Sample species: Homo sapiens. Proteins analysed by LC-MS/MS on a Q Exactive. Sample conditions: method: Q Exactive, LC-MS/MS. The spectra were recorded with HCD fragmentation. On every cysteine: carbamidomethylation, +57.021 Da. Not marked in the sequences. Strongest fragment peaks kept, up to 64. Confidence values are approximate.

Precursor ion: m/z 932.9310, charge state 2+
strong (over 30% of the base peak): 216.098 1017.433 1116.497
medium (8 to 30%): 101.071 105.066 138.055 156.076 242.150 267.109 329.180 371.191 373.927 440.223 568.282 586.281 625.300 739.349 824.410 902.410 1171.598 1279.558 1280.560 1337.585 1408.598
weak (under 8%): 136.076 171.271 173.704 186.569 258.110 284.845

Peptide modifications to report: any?
No.

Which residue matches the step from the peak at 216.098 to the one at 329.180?
Spacing 113.082 -> leucine or isoleucine (L/I), residue mass 113.084.

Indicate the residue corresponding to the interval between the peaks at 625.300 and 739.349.
A difference of 114.049 is observed; it matches asparagine (N), residue mass 114.043.

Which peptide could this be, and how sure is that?
SQIQEYVDYNGGAGVQH (confident, 99%)

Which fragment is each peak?
156.076 is y1, 440.223 is y4, 568.282 is y6, 625.300 is y7, 739.349 is y8, 902.410 is y9, 1017.433 is y10, 1116.497 is y11, 1279.558 is y12, 1408.598 is y13, 216.098 is b2, 329.180 is b3, 586.281 is b5, 267.109 is y2-17, 1280.560 is b11-17, 242.150 is QI internal, 371.191 is IQE internal, 101.071 is immonium Q, 136.076 is immonium Y

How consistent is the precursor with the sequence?
Calc. m/z 932.9267, error +4.7 ppm.

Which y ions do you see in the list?
y1, y4, y6, y7, y8, y9, y10, y11, y12 and y13.

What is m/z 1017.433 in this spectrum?
The ion y10 gives the peak at m/z 1017.433; it corresponds to the last 10 residues (DYNGGAGVQH), charge 1+.

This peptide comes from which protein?
4-hydroxyphenylpyruvate dioxygenase (HPD, P32754), residues 250 to 266.